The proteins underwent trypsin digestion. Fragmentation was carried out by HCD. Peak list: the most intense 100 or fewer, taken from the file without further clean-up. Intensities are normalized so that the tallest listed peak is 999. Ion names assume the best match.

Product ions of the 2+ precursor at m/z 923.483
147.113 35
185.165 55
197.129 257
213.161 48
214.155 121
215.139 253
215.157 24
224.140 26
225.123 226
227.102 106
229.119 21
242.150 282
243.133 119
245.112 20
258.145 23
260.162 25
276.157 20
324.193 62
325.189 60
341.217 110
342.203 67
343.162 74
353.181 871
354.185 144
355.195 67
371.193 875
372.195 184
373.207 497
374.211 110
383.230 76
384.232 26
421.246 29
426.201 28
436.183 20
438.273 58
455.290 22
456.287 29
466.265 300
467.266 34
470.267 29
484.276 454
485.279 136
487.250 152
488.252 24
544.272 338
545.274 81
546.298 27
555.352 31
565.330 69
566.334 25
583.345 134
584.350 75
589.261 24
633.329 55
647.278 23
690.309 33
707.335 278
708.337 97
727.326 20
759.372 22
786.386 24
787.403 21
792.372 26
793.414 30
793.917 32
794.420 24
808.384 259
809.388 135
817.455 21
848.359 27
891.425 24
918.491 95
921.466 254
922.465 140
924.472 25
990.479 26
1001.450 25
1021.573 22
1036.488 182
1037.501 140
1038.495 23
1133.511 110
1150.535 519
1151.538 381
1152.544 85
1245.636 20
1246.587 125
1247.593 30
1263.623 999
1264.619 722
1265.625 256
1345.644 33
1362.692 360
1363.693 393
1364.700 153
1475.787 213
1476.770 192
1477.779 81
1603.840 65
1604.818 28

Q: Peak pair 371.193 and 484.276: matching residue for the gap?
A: The difference is 113.083, which corresponds to leucine or isoleucine (L/I), residue mass 113.084.

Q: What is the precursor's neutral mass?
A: Mass (neutral) 1844.951 Da, computed as (m/z − 1.00728) × 2.

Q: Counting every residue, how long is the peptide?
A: Length: 16 residues.

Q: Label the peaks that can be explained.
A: 147.113 y1, 276.157 y2, 373.207 y3, 487.250 y4, 544.272 y5, 707.335 y6, 808.384 y7, 921.466 y8, 1036.488 y9, 1150.535 y10, 1263.623 y11, 1362.692 y12, 1475.787 y13, 1603.840 y14, 243.133 b2, 371.193 b3, 484.276 b4, 583.345 b5, 258.145 y2-H2O, 355.195 y3-H2O, 690.309 y6-NH3, 1133.511 y10-NH3, 1246.587 y11-NH3, 793.414 y14-H2O++, 225.123 b2-H2O, 353.181 b3-H2O, 466.265 b4-H2O, 565.330 b5-H2O, 215.139 a2, 555.352 a5, 185.165 int. LV-CO, 213.161 int. LV, 214.155 int. IQ-CO, 227.102 int. PE, 229.119 int. DL, 242.150 int. IQ, 341.217 int. QLV, 343.162 int. LND, 436.183 int. TYGN, 215.157 int. IQ-CO isotope, 354.185 b3-H2O isotope, 372.195 b3 isotope, 374.211 y3 isotope, 467.266 b4-H2O isotope, 485.279 b4 isotope, 488.252 y4 isotope, 545.274 y5 isotope, 566.334 b5-H2O isotope, 584.350 b5 isotope, 708.337 y6 isotope, 793.917 y14-H2O++ isotope, 794.420 y14-H2O++ 2nd isotope, 809.388 y7 isotope, 922.465 y8 isotope, 1151.538 y10 isotope, 1152.544 y10 2nd isotope, 1247.593 y11-NH3 isotope, 1264.619 y11 isotope, 1265.625 y11 2nd isotope, 1363.693 y12 isotope, 1364.700 y12 2nd isotope

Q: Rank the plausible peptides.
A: EIQLVLNDLTYGNPEK 99%

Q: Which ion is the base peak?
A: The peak at m/z 1263.623 is the ion y11, which here means the last 11 residues (LNDLTYGNPEK), charge 1+.